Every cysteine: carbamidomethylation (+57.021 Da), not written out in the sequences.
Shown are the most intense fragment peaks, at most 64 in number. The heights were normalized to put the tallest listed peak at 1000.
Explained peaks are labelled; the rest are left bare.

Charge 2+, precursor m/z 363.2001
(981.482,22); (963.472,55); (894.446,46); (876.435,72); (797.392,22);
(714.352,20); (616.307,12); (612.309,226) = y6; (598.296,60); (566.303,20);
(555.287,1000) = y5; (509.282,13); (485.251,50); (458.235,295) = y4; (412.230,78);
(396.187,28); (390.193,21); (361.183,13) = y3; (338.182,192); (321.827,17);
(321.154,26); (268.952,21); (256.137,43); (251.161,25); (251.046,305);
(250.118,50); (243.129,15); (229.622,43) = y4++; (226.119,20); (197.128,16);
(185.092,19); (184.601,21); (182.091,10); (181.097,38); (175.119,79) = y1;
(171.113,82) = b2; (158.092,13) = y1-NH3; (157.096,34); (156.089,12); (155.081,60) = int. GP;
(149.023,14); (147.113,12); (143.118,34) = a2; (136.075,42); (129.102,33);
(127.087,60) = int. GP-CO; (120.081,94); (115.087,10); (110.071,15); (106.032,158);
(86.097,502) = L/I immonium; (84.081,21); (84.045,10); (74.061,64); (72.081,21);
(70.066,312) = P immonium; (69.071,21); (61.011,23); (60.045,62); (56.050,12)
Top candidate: IGPPS[Formyl]AR
Assignment confidence: high, 90%
PTMs: formylation on S5
Formula: C31H52N10O10
Share of listed intensity explained: 58%
Bond coverage: 5 of 6
Precursor neutral mass: 724.386 Da

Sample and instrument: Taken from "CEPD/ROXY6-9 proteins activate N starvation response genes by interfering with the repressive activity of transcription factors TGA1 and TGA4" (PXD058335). The sample comes from Arabidopsis thaliana. Sample conditions: strain: Col-0; material: root; treatment: biotin 150 µM, 1 h; extract: streptavidin pull-down of biotinylated proteins. Proteolysis: trypsin. The measurements were made on Q Exactive HF. Fragments with a clear isotope pattern were recalculated as singly charged ions.